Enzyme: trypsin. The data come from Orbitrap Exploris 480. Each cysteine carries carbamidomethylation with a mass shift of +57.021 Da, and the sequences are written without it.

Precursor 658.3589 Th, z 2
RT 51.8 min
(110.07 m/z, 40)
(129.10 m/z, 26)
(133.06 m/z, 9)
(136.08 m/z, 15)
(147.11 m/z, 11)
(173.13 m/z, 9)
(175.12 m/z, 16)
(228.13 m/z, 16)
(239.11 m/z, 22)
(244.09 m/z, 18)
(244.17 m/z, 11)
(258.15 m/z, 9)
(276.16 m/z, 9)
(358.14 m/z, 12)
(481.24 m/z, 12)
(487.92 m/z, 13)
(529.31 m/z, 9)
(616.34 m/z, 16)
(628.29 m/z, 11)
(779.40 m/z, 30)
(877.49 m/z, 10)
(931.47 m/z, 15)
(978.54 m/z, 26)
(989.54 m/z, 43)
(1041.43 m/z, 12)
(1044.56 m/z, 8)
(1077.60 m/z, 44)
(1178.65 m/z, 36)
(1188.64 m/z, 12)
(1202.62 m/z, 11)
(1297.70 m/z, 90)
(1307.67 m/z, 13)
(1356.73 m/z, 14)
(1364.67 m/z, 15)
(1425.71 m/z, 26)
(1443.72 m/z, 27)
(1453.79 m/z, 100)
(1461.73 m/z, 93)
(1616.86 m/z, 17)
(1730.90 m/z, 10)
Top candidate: HTVTGNTFALVR (fairly high, 90%)
Calculated monoisotopic mass: 1314.7044 Da
Precursor mass error: -0.9 ppm
Matched peaks: 1077.60 y10, 110.07 immonium H, 1178.65 y11, 978.54 y9, 239.11 b2, 175.12 y1, 877.49 y8, 258.15 internal VTG